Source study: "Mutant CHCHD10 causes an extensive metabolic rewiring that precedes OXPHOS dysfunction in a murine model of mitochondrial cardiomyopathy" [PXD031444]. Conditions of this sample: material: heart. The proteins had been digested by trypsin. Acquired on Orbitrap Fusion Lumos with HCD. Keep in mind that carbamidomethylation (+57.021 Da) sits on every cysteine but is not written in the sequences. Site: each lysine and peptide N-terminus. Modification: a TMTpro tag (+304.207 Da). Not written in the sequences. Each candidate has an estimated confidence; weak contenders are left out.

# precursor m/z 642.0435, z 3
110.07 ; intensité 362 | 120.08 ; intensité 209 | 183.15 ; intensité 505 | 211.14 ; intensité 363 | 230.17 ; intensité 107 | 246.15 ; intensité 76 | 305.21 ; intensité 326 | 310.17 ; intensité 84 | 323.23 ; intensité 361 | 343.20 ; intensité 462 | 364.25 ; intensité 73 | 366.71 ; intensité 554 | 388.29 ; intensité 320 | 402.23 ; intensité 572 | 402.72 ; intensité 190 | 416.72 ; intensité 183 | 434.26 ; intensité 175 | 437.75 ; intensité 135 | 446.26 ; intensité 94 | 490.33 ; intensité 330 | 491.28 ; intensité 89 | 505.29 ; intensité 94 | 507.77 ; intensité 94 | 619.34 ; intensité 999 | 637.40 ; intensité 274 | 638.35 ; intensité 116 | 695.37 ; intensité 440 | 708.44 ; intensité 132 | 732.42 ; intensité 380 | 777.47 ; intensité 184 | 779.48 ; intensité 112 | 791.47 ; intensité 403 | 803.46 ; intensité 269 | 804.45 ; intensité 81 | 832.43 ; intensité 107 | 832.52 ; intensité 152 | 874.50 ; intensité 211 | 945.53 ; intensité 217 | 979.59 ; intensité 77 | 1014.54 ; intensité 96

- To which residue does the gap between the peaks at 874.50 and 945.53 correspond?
  The gap equals 71.03 and corresponds to alanine (A), which has a residue mass of 71.04.

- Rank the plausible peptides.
  EANLAAAFGKPIN - 99%

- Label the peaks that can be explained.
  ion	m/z
y2+ +IN	246.15
y3+ +P	343.20
y5+ +GK	832.52
y6+ +F	979.59
b1+ +E	434.26
b2+ +A	505.29
b3+ +N	619.34
b4+ +L	732.42
b5+ +A	803.46
b6+ +A	874.50
b7+ +A	945.53
b10++ +FGK	791.47
internal-FGK	637.40
internal-AFGK	708.44
F immonium	120.08
whole tag	305.21

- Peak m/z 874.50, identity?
  The ion at m/z 874.50 is b6+, corresponding to the first 6 residues (EANLAA), charge 1+.